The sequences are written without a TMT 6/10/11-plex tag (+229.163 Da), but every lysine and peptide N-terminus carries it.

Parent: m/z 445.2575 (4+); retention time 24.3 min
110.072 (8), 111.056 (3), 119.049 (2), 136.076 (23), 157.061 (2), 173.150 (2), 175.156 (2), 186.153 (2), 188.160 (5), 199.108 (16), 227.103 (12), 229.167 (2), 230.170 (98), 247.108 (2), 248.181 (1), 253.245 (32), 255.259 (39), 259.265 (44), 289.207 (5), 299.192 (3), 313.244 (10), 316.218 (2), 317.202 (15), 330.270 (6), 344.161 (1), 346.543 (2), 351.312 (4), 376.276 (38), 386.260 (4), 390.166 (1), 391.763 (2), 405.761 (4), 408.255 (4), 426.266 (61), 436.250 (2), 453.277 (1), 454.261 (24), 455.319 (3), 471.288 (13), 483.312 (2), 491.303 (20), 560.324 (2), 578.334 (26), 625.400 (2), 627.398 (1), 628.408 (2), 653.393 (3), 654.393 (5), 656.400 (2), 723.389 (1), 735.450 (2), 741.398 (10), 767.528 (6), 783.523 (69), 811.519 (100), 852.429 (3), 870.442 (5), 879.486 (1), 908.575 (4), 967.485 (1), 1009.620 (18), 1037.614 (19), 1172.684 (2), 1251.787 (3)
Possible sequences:
* SHKPEYSN(+0.98)K [almost certain]
Molecular formula: C71[13C]12H131N16[15N]3O23 | Calculated monoisotopic mass: 1776.9979 Da | Explained intensity: 73% | Cleavages seen: 8 of 8 | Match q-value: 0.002 | Precursor neutral mass: 1777.001 Da
Peak annotations: 110.072 -> Imm-H; 136.076 -> Imm-Y; 199.108 -> internal PE-CO; 227.103 -> internal PE; 230.170 -> tag ion; 289.207 -> a1; 317.202 -> b1; 346.543 -> b5+++; 376.276 -> y1; 390.166 -> internal PEY; 426.266 -> a2; 436.250 -> b2-H2O; 454.261 -> b2; 455.319 -> internal KP; 491.303 -> y2; 560.324 -> y3-H2O; 578.334 -> y3; 723.389 -> y4-H2O; 741.398 -> y4; 783.523 -> a3; 811.519 -> b3; 852.429 -> y5-H2O; 870.442 -> y5; 908.575 -> b4; 967.485 -> y6; 1009.620 -> a5; 1037.614 -> b5

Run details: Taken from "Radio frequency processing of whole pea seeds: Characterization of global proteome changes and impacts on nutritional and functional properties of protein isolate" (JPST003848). Species: Lathyrus oleraceus subsp. oleraceus. Conditions of this sample: material: seed protein isolate. Protease: trypsin. The instrument was Q Exactive.